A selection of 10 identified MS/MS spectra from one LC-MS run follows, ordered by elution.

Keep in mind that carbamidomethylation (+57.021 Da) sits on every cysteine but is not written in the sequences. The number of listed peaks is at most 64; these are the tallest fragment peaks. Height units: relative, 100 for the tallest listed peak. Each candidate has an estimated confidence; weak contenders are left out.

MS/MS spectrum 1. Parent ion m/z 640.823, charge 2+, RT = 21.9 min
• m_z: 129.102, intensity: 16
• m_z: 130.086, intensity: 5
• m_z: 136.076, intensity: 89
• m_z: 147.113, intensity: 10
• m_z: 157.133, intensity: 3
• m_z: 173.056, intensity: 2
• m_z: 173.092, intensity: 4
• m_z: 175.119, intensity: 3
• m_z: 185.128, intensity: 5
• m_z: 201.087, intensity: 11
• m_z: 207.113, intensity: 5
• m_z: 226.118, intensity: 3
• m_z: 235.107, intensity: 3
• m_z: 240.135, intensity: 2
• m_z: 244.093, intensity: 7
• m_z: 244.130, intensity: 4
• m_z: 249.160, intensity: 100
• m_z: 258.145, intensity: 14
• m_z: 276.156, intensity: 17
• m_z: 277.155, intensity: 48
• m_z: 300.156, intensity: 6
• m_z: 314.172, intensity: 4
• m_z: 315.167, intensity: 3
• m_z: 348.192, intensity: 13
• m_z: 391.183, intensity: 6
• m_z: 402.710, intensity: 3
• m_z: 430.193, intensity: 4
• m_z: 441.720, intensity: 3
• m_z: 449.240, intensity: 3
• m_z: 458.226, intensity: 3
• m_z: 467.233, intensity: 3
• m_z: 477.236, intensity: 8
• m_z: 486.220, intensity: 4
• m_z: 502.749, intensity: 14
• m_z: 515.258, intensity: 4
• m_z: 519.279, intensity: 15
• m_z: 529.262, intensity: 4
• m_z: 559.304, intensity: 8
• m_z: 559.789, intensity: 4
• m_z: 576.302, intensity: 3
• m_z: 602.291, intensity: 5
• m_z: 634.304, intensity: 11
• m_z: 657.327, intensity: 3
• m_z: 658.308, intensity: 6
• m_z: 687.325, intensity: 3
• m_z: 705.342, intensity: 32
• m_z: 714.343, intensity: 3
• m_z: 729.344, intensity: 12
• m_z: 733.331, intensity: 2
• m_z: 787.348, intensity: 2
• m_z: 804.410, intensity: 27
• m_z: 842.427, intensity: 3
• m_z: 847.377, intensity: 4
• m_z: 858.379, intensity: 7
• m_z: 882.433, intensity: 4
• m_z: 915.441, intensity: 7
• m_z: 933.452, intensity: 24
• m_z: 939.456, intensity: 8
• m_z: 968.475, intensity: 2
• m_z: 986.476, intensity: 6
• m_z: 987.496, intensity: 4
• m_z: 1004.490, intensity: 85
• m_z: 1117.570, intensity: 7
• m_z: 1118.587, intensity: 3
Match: FISEVEEKDGK
Probability: 90%
Peaks accounted for:
129.102 y1-H2O+
130.086 y1-NH3+
147.113 y1+
348.192 b3+
402.710 y7++
449.240 a4+
458.226 y8-H2O++
467.233 y8++
477.236 b4+
576.302 b5+
705.342 b6+
804.410 y7+
915.441 y8-H2O+
933.452 y8+

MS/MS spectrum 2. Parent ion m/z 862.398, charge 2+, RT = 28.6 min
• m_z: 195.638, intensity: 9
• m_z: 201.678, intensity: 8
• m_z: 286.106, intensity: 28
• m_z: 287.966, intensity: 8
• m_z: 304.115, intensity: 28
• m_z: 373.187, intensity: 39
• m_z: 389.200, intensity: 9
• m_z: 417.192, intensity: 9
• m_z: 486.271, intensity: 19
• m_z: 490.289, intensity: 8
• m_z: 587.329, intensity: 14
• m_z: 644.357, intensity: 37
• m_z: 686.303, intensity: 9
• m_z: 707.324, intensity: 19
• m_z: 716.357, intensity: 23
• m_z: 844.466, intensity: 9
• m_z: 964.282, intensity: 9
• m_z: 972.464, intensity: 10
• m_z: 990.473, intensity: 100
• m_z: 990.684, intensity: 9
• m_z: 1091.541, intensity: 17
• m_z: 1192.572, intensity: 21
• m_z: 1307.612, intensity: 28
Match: SSEIDTTPSVGTDESAK
Probability: 90%
Peaks accounted for:
286.106 b3-H2O+
304.115 b3+
417.192 b4+
707.324 y7+
972.464 y10-H2O+
990.473 y10+
1091.541 y11+
1192.572 y12+
1307.612 y13+

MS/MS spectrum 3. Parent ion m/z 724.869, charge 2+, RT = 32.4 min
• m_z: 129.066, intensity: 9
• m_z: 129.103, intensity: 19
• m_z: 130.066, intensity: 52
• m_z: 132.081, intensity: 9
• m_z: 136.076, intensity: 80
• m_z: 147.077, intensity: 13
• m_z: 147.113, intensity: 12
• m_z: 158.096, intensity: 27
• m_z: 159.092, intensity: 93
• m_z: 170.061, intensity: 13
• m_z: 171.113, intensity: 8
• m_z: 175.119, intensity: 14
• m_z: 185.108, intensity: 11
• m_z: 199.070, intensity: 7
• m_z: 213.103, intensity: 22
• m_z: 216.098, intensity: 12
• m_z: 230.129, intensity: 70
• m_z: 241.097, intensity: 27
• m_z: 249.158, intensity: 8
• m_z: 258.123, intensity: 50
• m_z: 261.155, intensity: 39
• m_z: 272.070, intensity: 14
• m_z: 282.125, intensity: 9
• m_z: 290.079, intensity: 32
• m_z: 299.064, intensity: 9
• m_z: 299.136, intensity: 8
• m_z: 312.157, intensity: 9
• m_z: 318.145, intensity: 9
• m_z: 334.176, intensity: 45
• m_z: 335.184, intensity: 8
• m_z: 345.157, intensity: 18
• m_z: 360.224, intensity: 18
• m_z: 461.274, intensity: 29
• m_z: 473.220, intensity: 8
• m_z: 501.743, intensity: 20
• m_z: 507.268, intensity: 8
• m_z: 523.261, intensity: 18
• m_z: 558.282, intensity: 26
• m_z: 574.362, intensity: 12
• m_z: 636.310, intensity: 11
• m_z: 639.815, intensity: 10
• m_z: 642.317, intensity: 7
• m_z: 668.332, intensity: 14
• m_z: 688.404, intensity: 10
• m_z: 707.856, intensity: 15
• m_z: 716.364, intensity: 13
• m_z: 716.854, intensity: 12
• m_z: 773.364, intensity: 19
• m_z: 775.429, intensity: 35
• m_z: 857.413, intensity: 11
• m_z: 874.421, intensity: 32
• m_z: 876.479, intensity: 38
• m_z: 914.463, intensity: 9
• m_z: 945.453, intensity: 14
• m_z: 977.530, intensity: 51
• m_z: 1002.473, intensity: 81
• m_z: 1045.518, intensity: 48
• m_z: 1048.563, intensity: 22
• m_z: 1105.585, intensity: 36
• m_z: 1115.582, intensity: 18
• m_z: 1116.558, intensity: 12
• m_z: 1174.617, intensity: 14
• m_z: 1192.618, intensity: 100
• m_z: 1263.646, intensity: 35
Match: LGYIGATHEQFGR
Probability: 99%
Peaks accounted for:
136.076 Y immonium
171.113 b2+
175.119 y1+
334.176 b3+
501.743 y9++
507.268 y4+
558.282 y10++
636.310 y5+
639.815 y11++
668.332 y12++
773.364 y6+
874.421 y7+
945.453 y8+
1002.473 y9+

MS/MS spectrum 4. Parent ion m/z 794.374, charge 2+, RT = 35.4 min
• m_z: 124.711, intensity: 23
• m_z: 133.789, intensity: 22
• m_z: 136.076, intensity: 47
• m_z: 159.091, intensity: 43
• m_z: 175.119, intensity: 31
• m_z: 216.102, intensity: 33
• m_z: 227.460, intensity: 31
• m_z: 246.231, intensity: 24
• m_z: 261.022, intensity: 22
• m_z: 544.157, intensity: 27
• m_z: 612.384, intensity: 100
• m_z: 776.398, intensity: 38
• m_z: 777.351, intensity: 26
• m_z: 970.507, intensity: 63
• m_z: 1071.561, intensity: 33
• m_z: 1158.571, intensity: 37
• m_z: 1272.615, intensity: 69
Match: WENSTGGEDPVQIR
Probability: 90%
Peaks accounted for:
159.091 W immonium
175.119 y1+
612.384 y5+
970.507 y9+
1071.561 y10+
1158.571 y11+
1272.615 y12+

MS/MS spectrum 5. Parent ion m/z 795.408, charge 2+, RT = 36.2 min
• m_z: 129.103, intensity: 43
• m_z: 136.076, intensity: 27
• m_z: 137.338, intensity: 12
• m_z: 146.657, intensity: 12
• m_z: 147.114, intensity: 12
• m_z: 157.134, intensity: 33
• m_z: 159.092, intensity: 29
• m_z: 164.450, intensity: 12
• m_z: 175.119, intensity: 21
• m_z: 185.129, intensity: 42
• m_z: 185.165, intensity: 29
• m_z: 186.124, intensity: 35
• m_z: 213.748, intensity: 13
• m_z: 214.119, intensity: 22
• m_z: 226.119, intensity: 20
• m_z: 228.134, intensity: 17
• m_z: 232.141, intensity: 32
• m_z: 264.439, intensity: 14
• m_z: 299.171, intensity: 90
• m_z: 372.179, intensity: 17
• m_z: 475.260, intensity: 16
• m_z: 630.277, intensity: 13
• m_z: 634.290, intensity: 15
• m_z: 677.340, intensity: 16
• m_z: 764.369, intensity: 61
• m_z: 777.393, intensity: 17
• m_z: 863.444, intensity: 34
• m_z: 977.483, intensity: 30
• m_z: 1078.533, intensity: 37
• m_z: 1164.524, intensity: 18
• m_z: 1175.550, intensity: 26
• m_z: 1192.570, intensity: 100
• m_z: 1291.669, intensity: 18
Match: AINVNTNVSAMTAQR
Probability: 99%
Peaks accounted for:
157.134 a2+
175.119 y1+
185.129 b2+
186.124 internal NV-CO
214.119 internal NV
228.134 internal IN
299.171 b3+
475.260 y4+
677.340 y6+
764.369 y7+
863.444 y8+
977.483 y9+
1078.533 y10+
1175.550 y11-NH3+
1192.570 y11+

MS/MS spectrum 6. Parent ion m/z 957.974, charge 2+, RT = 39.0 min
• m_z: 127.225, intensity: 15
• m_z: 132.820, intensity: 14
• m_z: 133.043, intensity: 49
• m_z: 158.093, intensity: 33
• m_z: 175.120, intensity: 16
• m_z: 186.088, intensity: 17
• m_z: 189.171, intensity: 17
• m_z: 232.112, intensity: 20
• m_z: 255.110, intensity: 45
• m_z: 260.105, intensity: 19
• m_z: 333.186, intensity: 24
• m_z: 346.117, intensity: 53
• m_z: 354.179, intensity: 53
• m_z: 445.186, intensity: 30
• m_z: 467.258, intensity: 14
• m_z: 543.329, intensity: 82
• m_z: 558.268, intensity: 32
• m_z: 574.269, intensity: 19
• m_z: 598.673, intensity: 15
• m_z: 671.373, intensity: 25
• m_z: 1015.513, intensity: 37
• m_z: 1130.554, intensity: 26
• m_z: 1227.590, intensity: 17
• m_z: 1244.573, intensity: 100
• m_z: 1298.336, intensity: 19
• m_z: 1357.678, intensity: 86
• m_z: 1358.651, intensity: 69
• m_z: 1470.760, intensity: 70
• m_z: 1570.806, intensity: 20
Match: NACVLLNDNTEQPIGTR
Probability: 99%
Peaks accounted for:
133.043 C(cam) immonium
158.093 a2+
175.120 y1+
186.088 b2+
333.186 y3+
346.117 b3+
445.186 b4+
543.329 y5+
558.268 b5+
671.373 y6+
1015.513 y9+
1130.554 y10+
1244.573 b11+
1357.678 y12+
1470.760 y13+

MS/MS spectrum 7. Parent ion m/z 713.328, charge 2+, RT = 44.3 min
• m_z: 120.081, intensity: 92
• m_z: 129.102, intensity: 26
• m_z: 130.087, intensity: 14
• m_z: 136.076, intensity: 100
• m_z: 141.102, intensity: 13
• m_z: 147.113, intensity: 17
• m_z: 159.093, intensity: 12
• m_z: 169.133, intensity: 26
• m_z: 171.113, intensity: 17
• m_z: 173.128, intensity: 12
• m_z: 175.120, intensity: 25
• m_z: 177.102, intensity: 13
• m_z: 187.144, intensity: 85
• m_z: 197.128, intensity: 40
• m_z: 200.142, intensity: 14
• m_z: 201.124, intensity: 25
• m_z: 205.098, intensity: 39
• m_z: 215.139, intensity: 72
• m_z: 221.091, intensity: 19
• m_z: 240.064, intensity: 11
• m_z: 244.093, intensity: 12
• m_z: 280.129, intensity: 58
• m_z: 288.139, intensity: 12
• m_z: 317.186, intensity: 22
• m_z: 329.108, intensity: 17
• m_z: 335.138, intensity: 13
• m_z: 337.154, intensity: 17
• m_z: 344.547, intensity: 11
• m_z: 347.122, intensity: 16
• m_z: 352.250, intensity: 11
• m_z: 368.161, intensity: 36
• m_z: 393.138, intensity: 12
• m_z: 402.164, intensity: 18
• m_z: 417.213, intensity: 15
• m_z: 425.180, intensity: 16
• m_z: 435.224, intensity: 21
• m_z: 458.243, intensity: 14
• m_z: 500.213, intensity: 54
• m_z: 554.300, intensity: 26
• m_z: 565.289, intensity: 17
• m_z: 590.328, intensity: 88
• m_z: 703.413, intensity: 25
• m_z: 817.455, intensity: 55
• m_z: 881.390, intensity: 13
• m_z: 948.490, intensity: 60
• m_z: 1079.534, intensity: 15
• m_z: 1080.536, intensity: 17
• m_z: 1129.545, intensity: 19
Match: DSSGMMNLGGSLTR
Probability: 90%
Peaks accounted for:
175.120 y1+
329.108 b4-H2O+
347.122 b4+
590.328 y6+
703.413 y7+
817.455 y8+
948.490 y9+
1079.534 y10+
1080.536 y10+ iso1

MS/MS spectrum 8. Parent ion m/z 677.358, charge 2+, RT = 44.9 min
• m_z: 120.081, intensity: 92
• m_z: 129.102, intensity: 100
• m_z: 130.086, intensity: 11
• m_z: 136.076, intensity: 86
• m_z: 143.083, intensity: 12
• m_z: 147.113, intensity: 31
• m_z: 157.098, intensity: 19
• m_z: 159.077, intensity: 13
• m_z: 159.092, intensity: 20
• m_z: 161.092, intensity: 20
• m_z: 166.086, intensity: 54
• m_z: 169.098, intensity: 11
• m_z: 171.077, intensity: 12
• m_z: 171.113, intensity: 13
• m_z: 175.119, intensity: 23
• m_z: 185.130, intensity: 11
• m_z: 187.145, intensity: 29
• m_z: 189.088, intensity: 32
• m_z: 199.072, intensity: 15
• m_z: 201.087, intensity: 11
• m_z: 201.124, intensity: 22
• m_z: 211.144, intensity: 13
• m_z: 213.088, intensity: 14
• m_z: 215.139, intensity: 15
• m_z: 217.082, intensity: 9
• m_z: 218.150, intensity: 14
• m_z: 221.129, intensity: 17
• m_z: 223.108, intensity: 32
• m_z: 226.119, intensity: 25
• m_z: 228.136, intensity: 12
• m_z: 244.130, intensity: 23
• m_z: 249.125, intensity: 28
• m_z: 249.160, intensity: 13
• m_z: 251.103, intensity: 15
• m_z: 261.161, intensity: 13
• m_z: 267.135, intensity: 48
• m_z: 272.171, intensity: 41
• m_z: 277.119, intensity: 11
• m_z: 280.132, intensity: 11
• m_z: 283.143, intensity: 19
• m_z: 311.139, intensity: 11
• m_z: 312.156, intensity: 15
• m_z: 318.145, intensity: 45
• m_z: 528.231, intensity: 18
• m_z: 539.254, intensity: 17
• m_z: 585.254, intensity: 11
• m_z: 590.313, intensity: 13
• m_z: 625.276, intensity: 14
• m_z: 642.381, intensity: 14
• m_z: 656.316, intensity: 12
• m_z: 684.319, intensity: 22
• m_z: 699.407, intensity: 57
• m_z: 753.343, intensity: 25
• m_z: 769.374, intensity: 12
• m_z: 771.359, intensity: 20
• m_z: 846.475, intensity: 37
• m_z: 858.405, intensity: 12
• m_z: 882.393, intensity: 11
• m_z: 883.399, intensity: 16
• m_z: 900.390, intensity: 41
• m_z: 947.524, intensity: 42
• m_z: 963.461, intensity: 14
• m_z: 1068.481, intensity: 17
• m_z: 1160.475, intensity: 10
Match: GVSYTFGPDIVAK
Probability: 99%
Peaks accounted for:
120.081 F immonium
129.102 a2+
130.086 y1-NH3+
136.076 Y immonium
147.113 y1+
157.098 b2+
201.124 y2-NH3+
218.150 y2+
226.119 b3-H2O+
244.130 b3+
590.313 y11-H2O++
642.381 y6+
699.407 y7+
846.475 y8+
947.524 y9+

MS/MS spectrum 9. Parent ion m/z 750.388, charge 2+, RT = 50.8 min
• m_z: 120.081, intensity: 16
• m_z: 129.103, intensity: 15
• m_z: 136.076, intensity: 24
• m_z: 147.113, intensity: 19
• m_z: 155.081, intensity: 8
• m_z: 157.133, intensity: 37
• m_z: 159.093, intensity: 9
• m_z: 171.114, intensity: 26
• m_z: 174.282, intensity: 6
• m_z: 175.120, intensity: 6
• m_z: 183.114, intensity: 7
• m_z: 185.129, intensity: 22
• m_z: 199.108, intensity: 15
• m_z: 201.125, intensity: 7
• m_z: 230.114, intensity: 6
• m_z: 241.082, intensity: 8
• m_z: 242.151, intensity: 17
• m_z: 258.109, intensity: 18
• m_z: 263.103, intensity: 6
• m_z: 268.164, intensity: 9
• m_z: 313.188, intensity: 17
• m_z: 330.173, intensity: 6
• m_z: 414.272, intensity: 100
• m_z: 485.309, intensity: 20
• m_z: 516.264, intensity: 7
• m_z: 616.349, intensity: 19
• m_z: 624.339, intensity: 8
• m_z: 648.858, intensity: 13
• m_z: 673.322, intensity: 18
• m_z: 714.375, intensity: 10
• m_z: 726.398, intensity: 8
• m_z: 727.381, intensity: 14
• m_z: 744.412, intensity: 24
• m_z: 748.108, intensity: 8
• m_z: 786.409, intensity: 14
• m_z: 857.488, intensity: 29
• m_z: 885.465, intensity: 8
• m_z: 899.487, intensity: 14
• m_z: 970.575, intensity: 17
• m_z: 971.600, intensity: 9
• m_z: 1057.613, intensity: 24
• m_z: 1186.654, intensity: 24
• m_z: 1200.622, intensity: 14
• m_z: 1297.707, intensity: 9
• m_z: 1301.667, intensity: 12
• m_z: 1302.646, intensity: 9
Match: TPTSDVLIFDYTK
Probability: 99%
Peaks accounted for:
120.081 F immonium
129.103 y1-H2O+
136.076 Y immonium
147.113 y1+
171.114 a2+
199.108 b2+
673.322 y5+
714.375 b7+
786.409 y6+
899.487 y7+
1200.622 y10+
1301.667 y11+

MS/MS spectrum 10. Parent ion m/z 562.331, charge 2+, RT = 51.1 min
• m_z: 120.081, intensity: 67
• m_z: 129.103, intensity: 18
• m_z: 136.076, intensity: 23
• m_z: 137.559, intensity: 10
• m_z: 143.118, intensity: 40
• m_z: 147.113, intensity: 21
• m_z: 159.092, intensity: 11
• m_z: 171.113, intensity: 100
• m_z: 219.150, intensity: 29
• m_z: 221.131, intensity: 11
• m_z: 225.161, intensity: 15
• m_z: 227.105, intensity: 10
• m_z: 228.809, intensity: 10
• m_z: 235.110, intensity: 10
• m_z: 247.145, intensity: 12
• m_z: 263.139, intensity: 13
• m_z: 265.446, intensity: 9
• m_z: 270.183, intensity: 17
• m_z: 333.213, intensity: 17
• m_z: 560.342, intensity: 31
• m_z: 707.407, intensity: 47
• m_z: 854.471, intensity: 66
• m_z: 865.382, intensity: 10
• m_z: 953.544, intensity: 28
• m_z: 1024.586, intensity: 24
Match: VAVFFGGLSVK
Probability: 99%
Peaks accounted for:
120.081 F immonium
129.103 y1-H2O+
143.118 a2+
147.113 y1+
171.113 b2+
219.150 internal VF-CO
247.145 internal VF
270.183 b3+
333.213 y3+
560.342 y6+
707.407 y7+
854.471 y8+
953.544 y9+
1024.586 y10+

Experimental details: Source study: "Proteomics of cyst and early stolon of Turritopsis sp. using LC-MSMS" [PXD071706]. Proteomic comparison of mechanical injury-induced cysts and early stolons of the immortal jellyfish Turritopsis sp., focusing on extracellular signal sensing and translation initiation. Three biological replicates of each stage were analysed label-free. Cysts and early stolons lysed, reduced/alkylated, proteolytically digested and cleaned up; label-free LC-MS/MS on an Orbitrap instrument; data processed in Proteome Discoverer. Experimental condition: organism: Turritopsis sp; material: cyst; treatment: mechanical injury. The protease used was trypsin. The instrument was LTQ Orbitrap, and the fragmentation method was HCD.